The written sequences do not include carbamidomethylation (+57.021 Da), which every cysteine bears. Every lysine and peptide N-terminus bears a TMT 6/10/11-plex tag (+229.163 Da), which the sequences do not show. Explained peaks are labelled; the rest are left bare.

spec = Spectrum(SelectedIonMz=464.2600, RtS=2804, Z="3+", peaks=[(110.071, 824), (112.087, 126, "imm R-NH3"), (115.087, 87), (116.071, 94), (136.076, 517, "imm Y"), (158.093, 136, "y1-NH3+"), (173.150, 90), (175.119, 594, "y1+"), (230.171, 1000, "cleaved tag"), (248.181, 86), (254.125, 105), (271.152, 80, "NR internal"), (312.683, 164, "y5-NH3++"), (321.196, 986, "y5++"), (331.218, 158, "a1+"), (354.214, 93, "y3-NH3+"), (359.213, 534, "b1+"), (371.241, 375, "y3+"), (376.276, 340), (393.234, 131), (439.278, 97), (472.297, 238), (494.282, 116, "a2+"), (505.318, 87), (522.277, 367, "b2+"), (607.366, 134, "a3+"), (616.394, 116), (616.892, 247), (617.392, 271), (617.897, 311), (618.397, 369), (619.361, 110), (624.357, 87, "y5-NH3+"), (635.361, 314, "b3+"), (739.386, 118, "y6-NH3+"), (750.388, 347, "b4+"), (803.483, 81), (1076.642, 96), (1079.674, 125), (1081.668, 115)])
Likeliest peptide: EYIDNRPVR [confident, 99%]
PTMs: only the fixed ones
Chemical formula: C58[13C]4H100N17[15N]O18
Precursor error: +1.0 ppm
Explained intensity: 61%
Observed mass: 1389.758 Da
Specificity: one end was not made by the enzyme
Order not fixed by the main ion series: N5-R6, P7-V8

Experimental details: Source organism: Saccharomyces cerevisiae. Conditions of this sample: strain: BY4743 (diploid); material: isolated nuclei. The protease used was trypsin. Acquisition was done on Q Exactive.